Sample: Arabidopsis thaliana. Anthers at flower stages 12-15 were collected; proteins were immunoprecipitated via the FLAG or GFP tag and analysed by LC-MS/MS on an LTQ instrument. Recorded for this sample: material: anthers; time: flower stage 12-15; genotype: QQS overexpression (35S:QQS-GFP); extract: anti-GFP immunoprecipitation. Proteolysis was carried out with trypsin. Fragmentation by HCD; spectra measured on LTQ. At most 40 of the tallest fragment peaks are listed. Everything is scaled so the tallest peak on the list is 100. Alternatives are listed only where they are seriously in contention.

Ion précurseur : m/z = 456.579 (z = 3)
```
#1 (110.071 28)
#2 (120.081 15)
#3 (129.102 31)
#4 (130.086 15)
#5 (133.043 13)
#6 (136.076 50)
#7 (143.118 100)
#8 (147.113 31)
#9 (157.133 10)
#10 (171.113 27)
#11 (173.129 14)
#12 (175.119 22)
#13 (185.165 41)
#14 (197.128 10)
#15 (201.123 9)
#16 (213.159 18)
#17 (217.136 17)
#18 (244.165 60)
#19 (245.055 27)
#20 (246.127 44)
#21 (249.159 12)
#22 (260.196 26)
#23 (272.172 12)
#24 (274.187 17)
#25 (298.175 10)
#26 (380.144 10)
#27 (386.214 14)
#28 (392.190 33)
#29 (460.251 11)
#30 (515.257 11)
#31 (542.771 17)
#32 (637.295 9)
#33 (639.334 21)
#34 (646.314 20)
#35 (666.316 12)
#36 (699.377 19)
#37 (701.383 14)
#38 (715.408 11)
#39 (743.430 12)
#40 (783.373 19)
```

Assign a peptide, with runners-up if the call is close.
GIITTVHADGEVR
Assignment confidence: 99%

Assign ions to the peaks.
110.071 -> Imm-H; 143.118 -> a2; 171.113 -> b2; 175.119 -> y1; 274.187 -> y2; 392.190 -> y7++; 460.251 -> y4; 542.771 -> y10++; 646.314 -> y6; 783.373 -> y7

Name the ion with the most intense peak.
The signal at m/z 143.118 corresponds to a2, namely the first 2 residues (GI), charge 1+, minus CO.